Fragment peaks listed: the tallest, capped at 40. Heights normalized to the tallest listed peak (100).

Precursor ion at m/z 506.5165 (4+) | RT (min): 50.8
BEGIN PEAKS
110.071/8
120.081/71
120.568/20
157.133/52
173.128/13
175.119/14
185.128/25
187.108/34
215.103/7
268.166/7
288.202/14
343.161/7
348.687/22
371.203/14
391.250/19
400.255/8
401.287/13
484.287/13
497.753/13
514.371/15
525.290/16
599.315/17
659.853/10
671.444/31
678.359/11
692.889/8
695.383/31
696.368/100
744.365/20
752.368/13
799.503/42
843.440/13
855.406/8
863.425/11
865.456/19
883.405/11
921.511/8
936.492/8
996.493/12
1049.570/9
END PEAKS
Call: LALTASHINQMFPN[+0.9840]IHSK - very strong
Elemental formula: C90H143N25O26S | Theoretical neutral mass: 2022.0357 Da | Cleavages seen: 9 of 17 | Protein match: Condensin complex subunit dpy-26 (dpy-26, G5EGE9) | Position in protein: 959-976 | Taxon: Caenorhabditis elegans | Neutral mass: 2022.037 Da | Order taken from the database: L1-A2, T4-N9, H16-K18
Fragment assignments: 110.07 imm. H; 120.08 imm. F; 157.13 a2; 185.13 b2; 348.69 y6 2+; 371.20 y3; 484.29 y4; 525.29 b10 2+; 599.32 y5; 678.36 y6-H2O; 696.37 y6; 843.44 y7; 863.43 y15 2+; 921.51 b9; 1049.57 b10

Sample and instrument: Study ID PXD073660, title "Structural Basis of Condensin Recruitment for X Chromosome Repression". The biological material was derived from Caenorhabditis elegans. Recorded for this sample: treatment: BS3 cross-linking; dose: 0.5 mM BS3; extract: in-gel trypsin digest of cross-linked bands. The digestion used trypsin. The data come from Orbitrap Ascend.